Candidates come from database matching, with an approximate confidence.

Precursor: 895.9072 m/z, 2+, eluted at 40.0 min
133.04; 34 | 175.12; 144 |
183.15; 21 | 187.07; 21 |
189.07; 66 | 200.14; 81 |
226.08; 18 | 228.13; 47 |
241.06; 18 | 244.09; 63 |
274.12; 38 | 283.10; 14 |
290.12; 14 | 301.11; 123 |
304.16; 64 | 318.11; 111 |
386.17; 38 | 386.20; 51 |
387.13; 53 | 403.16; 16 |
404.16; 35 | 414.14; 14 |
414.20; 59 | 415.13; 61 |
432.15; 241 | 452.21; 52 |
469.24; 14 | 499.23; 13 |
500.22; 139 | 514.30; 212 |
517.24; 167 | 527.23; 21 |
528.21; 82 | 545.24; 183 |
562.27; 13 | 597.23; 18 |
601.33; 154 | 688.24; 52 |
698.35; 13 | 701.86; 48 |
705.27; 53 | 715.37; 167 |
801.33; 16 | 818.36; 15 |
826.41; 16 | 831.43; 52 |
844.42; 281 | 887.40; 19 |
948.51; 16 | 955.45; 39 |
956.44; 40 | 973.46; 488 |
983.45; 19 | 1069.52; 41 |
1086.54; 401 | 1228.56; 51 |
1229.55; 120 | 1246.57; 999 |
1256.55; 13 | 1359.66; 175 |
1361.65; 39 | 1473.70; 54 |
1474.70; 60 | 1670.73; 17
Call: MGENIC(cam)LEENSPIER
P(correct): 99%
Mods: carbamidomethylation on C6; Chemical formula: C72H119N21O28S2; Calculated mass: 1789.7975 Da; Precursor error: +1.3 ppm; Intensity explained: 88%; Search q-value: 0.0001; From protein: Slr1063 protein (slr1063, P72899); Residues: 135-149; Organism: Synechocystis sp.; Measured neutral mass: 1789.800 Da; Order not shown by the fragments: M1-G2, P12-I13
Peaks accounted for:
m/z 133.04: imm C(cam)
m/z 175.12: y1
m/z 187.07: internal GE
m/z 189.07: b2
m/z 200.14: internal NI-28
m/z 226.08: internal EN-18
m/z 228.13: internal NI
m/z 244.09: internal EN
m/z 274.12: internal IC(cam)
m/z 283.10: internal GEN-18
m/z 290.12: a3
m/z 301.11: internal GEN
m/z 304.16: y2
m/z 318.11: b3
m/z 403.16: internal C(cam)LE
m/z 404.16: a4
m/z 414.14: b4-18
m/z 414.20: y7-17^2
m/z 415.13: b4-17
m/z 432.15: b4
m/z 514.30: y4
m/z 517.24: a5
m/z 527.23: b5-18
m/z 528.21: b5-17
m/z 545.24: b5
m/z 601.33: y5
m/z 688.24: b6-17
m/z 698.35: y6-17
m/z 705.27: b6
m/z 715.37: y6
m/z 801.33: b7-17
m/z 818.36: b7
m/z 826.41: y7-18
m/z 844.42: y7
m/z 887.40: precursor-17^2
m/z 955.45: y8-18
m/z 973.46: y8
m/z 1069.52: y9-17
m/z 1086.54: y9
m/z 1228.56: y10-18
m/z 1229.55: y10-17
m/z 1246.57: y10
m/z 1359.66: y11
m/z 1473.70: y12
m/z 1474.70: y12 M+1

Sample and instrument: In terms of species, the sample is from Synechocystis sp. PCC 6803 substr. GT-I. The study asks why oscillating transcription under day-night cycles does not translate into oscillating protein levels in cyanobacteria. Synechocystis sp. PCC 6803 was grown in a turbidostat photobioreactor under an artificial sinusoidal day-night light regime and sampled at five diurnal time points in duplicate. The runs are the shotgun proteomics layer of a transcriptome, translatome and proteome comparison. Sample conditions: strain: PCC 6803 substrain GT-I; material: cells; medium: BG-11; setting: turbidostat photobioreactor, artificial day-night light regime, 7% CO2. The peptides come from proteins digested with trypsin. Tandem mass spectra were obtained on Q Exactive HF by means of HCD fragmentation.